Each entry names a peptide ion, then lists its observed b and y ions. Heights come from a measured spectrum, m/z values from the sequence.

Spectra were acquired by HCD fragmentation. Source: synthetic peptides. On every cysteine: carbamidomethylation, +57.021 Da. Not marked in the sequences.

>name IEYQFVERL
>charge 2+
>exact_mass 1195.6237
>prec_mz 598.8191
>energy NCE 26
Peak;m/z (Th);Rel. Int.;Annotation
1;132.102;2;y1+
2;243.134;65;b2+
3;288.203;7;y2+
4;396.224;2;y6++
5;406.197;7;b3+
6;417.246;12;y3+
7;477.756;17;y7++
8;516.314;21;y4+
9;533.272;7;b8++
10;534.256;4;b4+
11;663.382;65;y5+
12;681.324;3;b5+
13;791.441;37;y6+
14;954.504;100;y7+
15;1065.536;3;b8+
16;1083.547;27;y8+

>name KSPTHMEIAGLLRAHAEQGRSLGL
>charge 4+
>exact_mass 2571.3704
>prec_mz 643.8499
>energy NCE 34
Peak;m/z (Th);Rel. Int.;Annotation
1;132.102;14;y1+
2;157.097;7;b3++
3;189.123;7;y2+
4;216.134;13;b2+
5;276.150;13;b5++
6;313.187;1;b3+
7;341.671;7;b6++
8;389.239;1;y4+
9;406.192;35;b7++
10;414.235;2;b4+
11;462.734;9;b8++
12;498.253;4;b9++
13;526.634;2;y15+++
14;526.763;1;b10++
15;534.283;8;y10++
16;548.300;1;b15+++
17;550.313;4;y16+++
18;551.294;18;b5+
19;569.802;1;y11++
20;588.008;3;y17+++
21;602.362;8;y6+
22;614.993;2;b17+++
23;639.847;10;b12++
24;647.852;6;y12++
25;657.679;2;b18+++
26;674.702;2;y19+++
27;682.334;3;b6+
28;704.394;13;y13++
29;720.388;30;y20+++
30;730.421;16;y7+
31;753.417;3;b14++
32;754.071;8;y21+++
33;760.936;6;y14++
34;786.422;28;y22+++
35;789.447;71;y15++
36;811.377;9;b7+
37;814.432;3;b23+++
38;815.432;28;y23+++
39;821.946;3;b15++
40;824.966;100;y16++
41;859.463;8;y8+
42;881.508;44;y17++
43;930.500;6;y9+
44;946.029;44;y18++
45;1011.549;33;y19++
46;1067.559;2;y10+
47;1080.079;7;y20++
48;1130.603;4;y21++
49;1138.596;2;y11+

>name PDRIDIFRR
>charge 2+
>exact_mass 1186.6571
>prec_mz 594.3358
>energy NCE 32
Peak;m/z (Th);Rel. Int.;Annotation
1;175.119;100;y1+
2;296.190;5;y4++
3;478.288;3;y3+
4;482.272;3;b4+
5;507.280;13;b8++
6;591.373;25;y4+
7;597.299;57;b5+
8;710.383;8;b6+
9;857.452;7;b7+
10;1013.553;34;b8+